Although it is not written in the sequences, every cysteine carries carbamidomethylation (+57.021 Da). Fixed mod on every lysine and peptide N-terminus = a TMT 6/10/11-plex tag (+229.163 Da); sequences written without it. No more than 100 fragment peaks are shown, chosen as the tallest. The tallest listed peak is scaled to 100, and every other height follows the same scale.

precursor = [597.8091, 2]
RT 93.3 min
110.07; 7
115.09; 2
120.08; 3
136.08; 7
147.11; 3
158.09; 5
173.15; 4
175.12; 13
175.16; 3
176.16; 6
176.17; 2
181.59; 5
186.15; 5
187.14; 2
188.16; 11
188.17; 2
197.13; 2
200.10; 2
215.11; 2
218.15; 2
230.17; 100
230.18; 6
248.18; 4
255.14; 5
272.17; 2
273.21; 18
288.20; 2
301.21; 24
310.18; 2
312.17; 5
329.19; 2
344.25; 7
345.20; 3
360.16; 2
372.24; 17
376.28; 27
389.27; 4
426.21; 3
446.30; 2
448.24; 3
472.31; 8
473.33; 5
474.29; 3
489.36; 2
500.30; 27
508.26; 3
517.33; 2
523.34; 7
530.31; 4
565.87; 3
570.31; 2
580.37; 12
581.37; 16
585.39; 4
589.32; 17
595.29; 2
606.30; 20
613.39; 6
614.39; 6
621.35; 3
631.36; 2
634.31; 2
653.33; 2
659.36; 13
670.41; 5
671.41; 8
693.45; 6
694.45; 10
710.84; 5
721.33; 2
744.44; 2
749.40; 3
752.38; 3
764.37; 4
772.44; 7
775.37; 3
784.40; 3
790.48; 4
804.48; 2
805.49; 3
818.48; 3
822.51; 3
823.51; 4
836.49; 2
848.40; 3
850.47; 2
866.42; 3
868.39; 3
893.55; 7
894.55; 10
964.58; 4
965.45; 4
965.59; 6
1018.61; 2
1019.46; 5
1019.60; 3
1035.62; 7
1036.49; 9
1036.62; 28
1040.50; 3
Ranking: {"PFDYNGPR": "90%"}
Modified residues: only the fixed ones | Bond coverage: 7 of 7 | Measured neutral mass: 1193.604 Da
Annotation:
120.08,F immonium
136.08,Y immonium
158.09,y1-NH3
175.12,y1
230.17,tag ion
255.14,y2-NH3
272.17,y2
312.17,y3-NH3
329.19,y3
426.21,y4-NH3
446.30,a2
474.29,b2
589.32,b3
606.30,y5
721.33,y6
752.38,b4
866.42,b5
868.39,y7

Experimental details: Species sampled: Sus scrofa domesticus. Sample conditions: material: lung tissue; tmt mix: control and hydrogen sulfide inhalation lung samples; fraction: fraction 4. Protein cleavage by trypsin. Acquired on Orbitrap Fusion Lumos with HCD.